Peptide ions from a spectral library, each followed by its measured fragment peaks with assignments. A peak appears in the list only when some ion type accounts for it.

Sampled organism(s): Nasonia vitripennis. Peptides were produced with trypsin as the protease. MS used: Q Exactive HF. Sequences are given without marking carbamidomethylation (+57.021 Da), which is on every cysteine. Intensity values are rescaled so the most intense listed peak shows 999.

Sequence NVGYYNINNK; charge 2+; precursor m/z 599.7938
84.081 258 immonium K-NH3
86.097 374 immonium L/I
87.056 60 a(1)+
129.102 617 y(1)-H2O+
130.086 94 y(1)-NH3+
136.075 256 immonium Y
147.112 188 y(1)+
186.123 999 a(2)+
214.118 271 b(2)+
261.155 99 y(2)+
271.140 90 b(3)+
375.197 152 y(3)+
488.282 51 y(4)+
602.327 91 y(5)+
765.390 119 y(6)+
928.452 51 y(7)+
985.473 327 y(8)+
Match probability: 99%

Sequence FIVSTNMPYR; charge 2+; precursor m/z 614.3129
86.097 999 immonium L/I
87.056 44 immonium N
104.053 41 immonium M
120.081 515 immonium F
136.075 241 immonium Y
175.118 187 y(1)+
185.164 274 internal-IV-CO
187.107 46 internal-VS
213.159 105 internal-IV
233.164 822 a(2)+
261.159 418 b(2)+
418.206 65 y(3)-NH3+
435.232 121 y(3)+
566.271 50 y(4)+
680.314 91 y(5)+
781.363 113 y(6)+
868.396 434 y(7)+
967.464 618 y(8)+
Match probability: 99%

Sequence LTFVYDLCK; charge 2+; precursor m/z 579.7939
84.081 205 immonium K-NH3
86.097 999 immonium L/I
88.039 35 immonium D
120.081 552 immonium F
129.102 372 y(1)-H2O+
130.086 92 y(1)-NH3+
133.043 35 immonium C(cam)
136.075 352 immonium Y
147.112 183 y(1)+
187.144 186 a(2)+
197.128 82 b(2)-H2O+
215.139 138 b(2)+
221.127 40 internal-TF-CO
249.123 38 internal-TF
307.143 92 y(2)+
344.196 95 b(3)-H2O+
420.225 63 y(3)+
535.253 61 y(4)+
698.312 181 y(5)+
797.382 91 y(6)+
944.450 114 y(7)+
Match probability: 90%